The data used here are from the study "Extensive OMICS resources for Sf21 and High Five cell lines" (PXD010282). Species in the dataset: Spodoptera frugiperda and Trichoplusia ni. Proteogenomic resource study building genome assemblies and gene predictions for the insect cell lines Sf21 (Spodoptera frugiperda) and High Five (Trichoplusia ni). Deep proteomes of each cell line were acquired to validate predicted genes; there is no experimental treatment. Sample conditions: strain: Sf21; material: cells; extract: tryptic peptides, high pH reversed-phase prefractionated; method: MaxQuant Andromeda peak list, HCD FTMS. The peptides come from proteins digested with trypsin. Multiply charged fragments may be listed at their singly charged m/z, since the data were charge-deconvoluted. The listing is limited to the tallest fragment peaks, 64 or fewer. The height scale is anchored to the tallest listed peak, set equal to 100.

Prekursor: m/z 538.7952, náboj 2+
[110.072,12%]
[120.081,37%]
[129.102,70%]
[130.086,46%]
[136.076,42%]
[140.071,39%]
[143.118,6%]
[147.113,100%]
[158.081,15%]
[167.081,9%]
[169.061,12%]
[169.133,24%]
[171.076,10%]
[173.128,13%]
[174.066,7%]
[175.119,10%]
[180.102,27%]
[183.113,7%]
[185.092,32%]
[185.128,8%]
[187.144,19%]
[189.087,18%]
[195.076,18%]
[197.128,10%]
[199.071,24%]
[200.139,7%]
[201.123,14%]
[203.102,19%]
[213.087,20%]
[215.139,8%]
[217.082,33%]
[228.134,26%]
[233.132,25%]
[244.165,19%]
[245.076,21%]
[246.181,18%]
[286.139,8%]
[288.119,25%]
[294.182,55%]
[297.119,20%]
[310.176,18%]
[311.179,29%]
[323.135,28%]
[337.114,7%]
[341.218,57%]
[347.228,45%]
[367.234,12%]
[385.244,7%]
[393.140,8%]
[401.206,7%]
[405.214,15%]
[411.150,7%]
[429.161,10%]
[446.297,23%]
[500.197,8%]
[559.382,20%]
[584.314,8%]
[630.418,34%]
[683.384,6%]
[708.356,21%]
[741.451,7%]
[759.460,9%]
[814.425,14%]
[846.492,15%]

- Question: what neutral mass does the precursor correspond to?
  Computed: 1075.576 Da. Method: (m/z − 1.00728) × 2.

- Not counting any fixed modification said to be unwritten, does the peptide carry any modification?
  No, there is none to report.

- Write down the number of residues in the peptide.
  The peptide is 10 residues long.

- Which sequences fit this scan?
  1) ETSEALVTVK (prob. 99%)

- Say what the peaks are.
  129.102 [y_1-H2O] | 130.086 [y_1-NH3] | 147.113 [y_1] | 203.102 [a_2] | 213.087 [b_2-H2O] | 246.181 [y_2] | 288.119 [int. SEA] | 347.228 [y_3] | 385.244 [int. ALVT] | 401.206 [int. SEAL] | 429.161 [b_4-H2O] | 446.297 [y_4] | 500.197 [b_5-H2O] | 559.382 [y_5] | 630.418 [y_6] | 741.451 [y_7-H2O] | 759.460 [y_7] | 846.492 [y_8]

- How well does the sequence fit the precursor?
  The deviation from the calculated m/z of 538.7953 is -0.2 ppm.

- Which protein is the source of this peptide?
  Uncharacterized protein LOC118266696 (LOC118266696, A0A9R0EIH2, Spodoptera frugiperda), residues 397 to 406.

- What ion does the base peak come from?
  At m/z 147.113: y_1, corresponding to the last residue (K), charge 1+.

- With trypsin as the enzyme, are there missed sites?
  Zero.